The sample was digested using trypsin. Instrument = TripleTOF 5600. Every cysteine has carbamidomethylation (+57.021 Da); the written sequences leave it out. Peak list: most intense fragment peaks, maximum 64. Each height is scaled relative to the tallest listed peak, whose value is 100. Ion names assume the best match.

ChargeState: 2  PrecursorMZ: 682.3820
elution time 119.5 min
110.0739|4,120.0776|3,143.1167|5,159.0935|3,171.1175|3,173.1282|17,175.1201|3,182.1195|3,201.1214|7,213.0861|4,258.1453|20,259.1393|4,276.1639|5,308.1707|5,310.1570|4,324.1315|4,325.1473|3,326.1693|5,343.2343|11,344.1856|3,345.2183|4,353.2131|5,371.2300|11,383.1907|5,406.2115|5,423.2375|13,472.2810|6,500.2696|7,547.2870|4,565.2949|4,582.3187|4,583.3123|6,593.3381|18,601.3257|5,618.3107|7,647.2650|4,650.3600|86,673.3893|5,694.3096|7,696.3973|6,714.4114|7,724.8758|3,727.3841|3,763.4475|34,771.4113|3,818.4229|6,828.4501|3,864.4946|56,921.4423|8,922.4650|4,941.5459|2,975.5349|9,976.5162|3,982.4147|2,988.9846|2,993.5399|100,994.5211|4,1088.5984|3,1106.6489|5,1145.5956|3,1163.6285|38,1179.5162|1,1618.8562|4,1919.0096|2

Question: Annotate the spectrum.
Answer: 173.1282: a2, 175.1201: y1, 201.1214: b2, 258.1453: b3, 259.1393: y2-17, 276.1639: y2, 343.2343: a4, 353.2131: b4-18, 371.2300: b4, 406.2115: y3-17, 423.2375: y3, 472.2810: a5, 500.2696: b5, 582.3187: y11^2, 583.3123: b6-18, 593.3381: y5, 601.3257: b6, 650.3600: y6, 673.3893: precursor-18^2, 696.3973: b7-18, 714.4114: b7, 763.4475: y7, 771.4113: b8, 828.4501: b9, 864.4946: y8, 941.5459: b10, 975.5349: y9-18, 976.5162: y9-17, 993.5399: y9, 1088.5984: b11, 1163.6285: y11

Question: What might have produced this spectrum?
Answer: SLGIETLGGIFTR
Est. probability: 99%

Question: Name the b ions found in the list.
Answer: b2, b3, b4, b5, b6, b7, b8, b9, b10 and b11.

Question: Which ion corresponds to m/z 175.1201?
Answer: m/z: 175.1201 | Ion: y1 | Description: the last residue (R), charge 1+

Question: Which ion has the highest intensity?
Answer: The annotation at m/z 993.5399 is y9, which stands for the last 9 residues (ETLGGIFTR), charge 1+.